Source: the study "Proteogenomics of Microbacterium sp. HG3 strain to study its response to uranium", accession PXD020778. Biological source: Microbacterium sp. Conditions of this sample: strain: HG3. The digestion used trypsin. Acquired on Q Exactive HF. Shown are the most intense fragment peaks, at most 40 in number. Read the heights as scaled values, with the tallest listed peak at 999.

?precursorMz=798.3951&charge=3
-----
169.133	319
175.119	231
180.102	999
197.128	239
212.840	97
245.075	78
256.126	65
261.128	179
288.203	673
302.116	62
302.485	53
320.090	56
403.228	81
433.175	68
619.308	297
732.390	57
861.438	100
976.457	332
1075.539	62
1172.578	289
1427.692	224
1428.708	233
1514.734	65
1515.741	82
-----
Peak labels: 175.119 = y1 +R; 976.457 = y8; 1172.578 = y10 +PV; 1427.692 = y13 +PAS; 1514.734 = y14 +S; 261.128 = b2 +IM[Oxidation]; 433.175 = b4 +GD; 197.128 = b2-CH4SO; 320.090 = int M[Oxidation]GD; 1515.741 = y14 13C
Candidate: IM[Oxidation]GDPVLHSPASPVEEITDDVR
ID confidence: 90%
Molecular formula: C102H165N27O37S | Theoretical neutral mass: 2392.1580 Da | Intensity explained: 36% | Backbone bonds with an ion: 7 of 21 | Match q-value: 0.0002 | Precursor neutral mass: 2392.163 Da | Order taken from the database: I1-M2, G3-D4, P5-H8, P10-S12, P13-V14, E15-V21